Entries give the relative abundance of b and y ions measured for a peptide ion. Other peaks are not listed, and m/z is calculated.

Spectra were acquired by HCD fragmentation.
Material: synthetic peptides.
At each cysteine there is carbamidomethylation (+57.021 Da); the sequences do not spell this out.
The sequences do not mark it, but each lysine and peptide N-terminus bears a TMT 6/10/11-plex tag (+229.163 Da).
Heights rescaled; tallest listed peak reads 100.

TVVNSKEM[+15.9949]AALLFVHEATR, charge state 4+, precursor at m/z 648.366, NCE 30
175.12  18 y1
307.16  45 y5++
347.20  18 y3
356.69  18 y6++
430.22  27 y7++
476.25  45 y4
486.77  18 y8++
544.35  18 b6++
608.87  27 b7++
613.31  100 y5
643.40  18 b4
682.39  18 b8++
712.37  55 y6
717.90  36 b9++
753.42  91 b10++
809.97  100 b11++
859.44  82 y7
866.51  64 b12++
940.04  27 b13++
972.53  36 y8
989.58  9 b14++
1085.61  18 y9

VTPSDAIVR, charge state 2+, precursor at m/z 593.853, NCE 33
175.12  50 y1
274.19  3 y2
329.24  46 b1
387.27  1 y3
430.29  32 b2
458.31  100 y4
573.34  4 y5
614.37  3 b4
660.37  1 y6
729.40  84 b5
757.42  36 y7
800.44  48 b6
858.47  44 y8
913.52  40 b7
1012.59  21 b8

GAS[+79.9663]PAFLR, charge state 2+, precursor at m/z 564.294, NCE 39
175.12  100 y1
287.19  16 b1
288.20  15 y2
358.23  22 b2
435.27  13 y3
506.31  25 y4
525.23  7 b3
603.36  98 y5
693.32  10 b5
840.39  5 b6
841.40  3 y7

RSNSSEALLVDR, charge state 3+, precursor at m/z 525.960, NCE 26
175.12  51 y1
193.64  1 b1++
237.16  4 b2++
290.15  2 y2
294.18  3 b3++
308.19  1 y5++
337.69  4 b4++
381.21  5 b5++
389.21  10 y3
445.73  21 b6++
481.25  14 b7++
502.30  16 y4
537.79  31 b8++
594.33  29 b9++
615.38  10 y5
643.87  12 b10++
686.42  14 y6
701.38  100 b11++
815.46  5 y7
890.45  1 b6
902.49  5 y8
961.49  2 b7
1074.57  1 b8
1187.66  2 b9

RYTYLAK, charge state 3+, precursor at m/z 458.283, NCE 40
275.17  4 b2++
325.69  6 b3++
376.28  62 y1
407.23  12 b4++
447.31  100 y2
463.77  19 b5++
494.29  6 y6++
499.29  16 b6++
560.40  49 y3
650.38  2 b3
723.46  15 y4
813.45  9 b4
824.51  10 y5
926.53  10 b5
997.57  11 b6

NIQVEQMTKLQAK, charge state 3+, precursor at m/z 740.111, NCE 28
344.21  82 b1
376.28  85 y1
447.31  55 y2
457.30  58 b2
523.36  53 y5++
573.88  40 y6++
575.37  72 y3
585.36  52 b3
639.40  28 y7++
684.42  35 b4
688.46  57 y4
703.43  92 y8++
765.94  100 b9++
767.96  68 y9++
813.47  55 b5
817.49  50 y10++
822.48  80 b10++
881.52  92 y11++
886.51  73 b11++
922.03  38 b12++
938.06  60 y12++
941.53  15 b6

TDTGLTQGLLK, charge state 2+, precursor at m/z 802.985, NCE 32
331.22  25 b1
376.28  100 y1
446.24  74 b2
489.36  32 y2
547.29  18 b3
602.44  11 y3
604.31  18 b4
659.47  39 y4
717.40  32 b5
787.52  21 y5
818.45  18 b6
888.57  33 y6
946.50  21 b7
1001.66  7 y7
1003.53  26 b8
1058.68  19 y8
1116.61  35 b9
1159.72  39 y9
1229.69  33 b10
1274.75  18 y10

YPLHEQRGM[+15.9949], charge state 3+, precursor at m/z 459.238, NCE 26
166.05  8 y1
223.07  1 y2
370.72  25 b4++
379.18  2 y3
387.17  27 y6++
393.23  34 b1
435.24  16 b5++
490.29  8 b2
492.24  7 y8++
499.27  3 b6++
507.23  21 y4
577.32  1 b7++
603.37  100 b3
605.83  3 b8++
636.28  56 y5
740.43  2 b4
773.34  16 y6
886.42  1 y7
983.47  1 y8

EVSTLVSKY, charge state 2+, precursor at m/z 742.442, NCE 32
359.21  100 b1
458.28  55 b2
539.34  25 y2
545.31  34 b3
626.37  78 y3
646.36  52 b4
651.91  49 b8++
725.44  54 y4
759.45  74 b5
838.52  27 y5
858.51  61 b6
939.57  22 y6
945.55  18 b7
1026.60  47 y7
1125.67  35 y8

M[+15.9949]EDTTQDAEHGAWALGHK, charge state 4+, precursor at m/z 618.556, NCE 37
257.17  67 y2++
285.68  36 y3++
342.22  16 y4++
376.28  100 y1
377.21  7 b1
377.74  6 y5++
402.56  19 y9+++
469.26  6 y11+++
470.78  9 y6++
507.60  3 y12+++
513.33  34 y2
534.81  32 y8++
570.36  77 y3
603.34  47 y9++
621.28  16 b3
667.86  9 y10++
683.44  23 y4
699.32  5 b17+++
702.30  4 b10++
703.38  12 y11++
722.32  20 b4
730.81  13 b11++
754.48  16 y5
760.89  15 y12++
766.33  25 b12++
823.37  12 b5
859.37  12 b13++
894.89  10 b14++
951.43  5 b6
1011.59  4 y7
1066.46  6 b7
1068.62  5 y8
1266.54  4 b9

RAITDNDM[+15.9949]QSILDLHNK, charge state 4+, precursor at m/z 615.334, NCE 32
314.19  81 y3++
370.73  89 y4++
376.28  31 y1
393.74  59 b5++
428.25  9 y5++
450.76  4 b6++
484.79  7 y6++
490.32  100 y2
508.27  39 b7++
541.33  6 y7++
570.39  4 b3
581.79  9 b8++
584.85  9 y8++
627.38  39 y3
645.82  11 b9++
657.01  7 b15+++
689.34  20 b10++
695.02  6 b16+++
722.40  6 y10++
740.46  6 y4
745.88  15 b11++
786.47  6 b5
802.42  6 b12++
836.93  6 y12++
855.49  9 y5
859.93  70 b13++
916.47  15 b14++
968.57  4 y6
1015.54  6 b7

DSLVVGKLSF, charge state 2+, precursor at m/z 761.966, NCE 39
166.09  1 y1
253.12  3 y2
345.20  65 b1
432.23  68 b2
545.31  100 b3
579.37  65 b7++
635.91  25 b8++
644.38  100 b4
679.43  15 b9++
723.46  10 y4
743.45  47 b5
780.48  47 y5
800.47  13 b6
879.55  40 y6
978.62  21 y7
1091.70  4 y8
1178.73  10 y9